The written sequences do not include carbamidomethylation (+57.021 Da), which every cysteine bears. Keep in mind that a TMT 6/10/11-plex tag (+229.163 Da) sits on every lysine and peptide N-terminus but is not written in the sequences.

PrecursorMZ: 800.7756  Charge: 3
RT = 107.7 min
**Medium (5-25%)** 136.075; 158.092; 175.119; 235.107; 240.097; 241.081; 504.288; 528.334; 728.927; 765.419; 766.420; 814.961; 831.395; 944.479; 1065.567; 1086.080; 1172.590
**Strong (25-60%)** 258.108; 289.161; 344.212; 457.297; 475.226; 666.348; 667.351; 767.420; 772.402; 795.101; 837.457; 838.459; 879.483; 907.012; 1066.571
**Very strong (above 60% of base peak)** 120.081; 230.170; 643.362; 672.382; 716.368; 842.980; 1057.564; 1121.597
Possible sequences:
- NLADEVKDLLDQIGEGGR, high
Mods: only the fixed ones | Molecular formula: C97[13C]8H176N26[15N]2O35 | Bonds covered: 14 of 17 | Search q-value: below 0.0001 | Observed mass: 2399.305 Da | Order not fixed by the main ion series: V6-K7, G14-E15
Annotated peaks:
175.12  y1
289.16  y3
475.23  y5
716.37  y7
831.40  y8
944.48  y9
1057.56  y10
1172.59  y11
814.96  y13^2
879.48  y14^2
344.21  b1
457.30  b2
528.33  b3
643.36  b4
772.40  b5
672.38  b8^2
728.93  b9^2
842.98  b11^2
907.01  b12^2
158.09  y1-NH3
795.10  p-NH3^3
230.17  intact tag

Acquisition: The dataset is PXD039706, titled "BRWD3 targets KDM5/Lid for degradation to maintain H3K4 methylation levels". This one is from Drosophila melanogaster. The protease used was trypsin. Instrument and fragmentation method: Orbitrap Fusion, HCD.